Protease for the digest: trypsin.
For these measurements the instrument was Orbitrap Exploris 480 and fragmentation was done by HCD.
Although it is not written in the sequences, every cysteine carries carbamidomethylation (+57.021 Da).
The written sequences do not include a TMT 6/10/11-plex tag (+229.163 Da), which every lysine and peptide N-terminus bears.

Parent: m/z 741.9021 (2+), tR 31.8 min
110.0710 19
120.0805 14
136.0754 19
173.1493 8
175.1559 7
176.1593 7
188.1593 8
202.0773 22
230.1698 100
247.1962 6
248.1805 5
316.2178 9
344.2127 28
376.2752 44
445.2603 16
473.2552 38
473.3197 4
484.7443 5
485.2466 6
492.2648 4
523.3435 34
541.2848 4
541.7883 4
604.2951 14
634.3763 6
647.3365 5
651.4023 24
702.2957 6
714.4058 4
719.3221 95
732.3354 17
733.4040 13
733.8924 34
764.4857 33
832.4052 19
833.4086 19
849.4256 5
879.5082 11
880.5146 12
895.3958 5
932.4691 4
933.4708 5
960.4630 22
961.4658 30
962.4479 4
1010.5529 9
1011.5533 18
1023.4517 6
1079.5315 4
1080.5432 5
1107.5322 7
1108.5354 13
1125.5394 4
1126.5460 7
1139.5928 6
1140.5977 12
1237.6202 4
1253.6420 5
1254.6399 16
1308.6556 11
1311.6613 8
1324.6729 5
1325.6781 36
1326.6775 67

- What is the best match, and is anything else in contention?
  1. NEMDIQFK	confident

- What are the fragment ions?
  y(1) (376.2752); y(2) (523.3435); y(3) (651.4023); y(4) (764.4857); y(5) (879.5082); y(6) (1010.5529); y(7) (1139.5928); b(1) (344.2127); b(2) (473.2552); b(3) (604.2951); b(4) (719.3221); b(5) (832.4052); b(6) (960.4630); b(7) (1107.5322); y(3)-NH3 (634.3763); b(4)-NH3 (702.2957); a(1) (316.2178); a(2) (445.2603); a(6) (932.4691); a(7) (1079.5315); F immonium (120.0805); intact tag (230.1698); b(5) isotope (833.4086); y(5) isotope (880.5146); a(6) isotope (933.4708); a(7) isotope (1080.5432)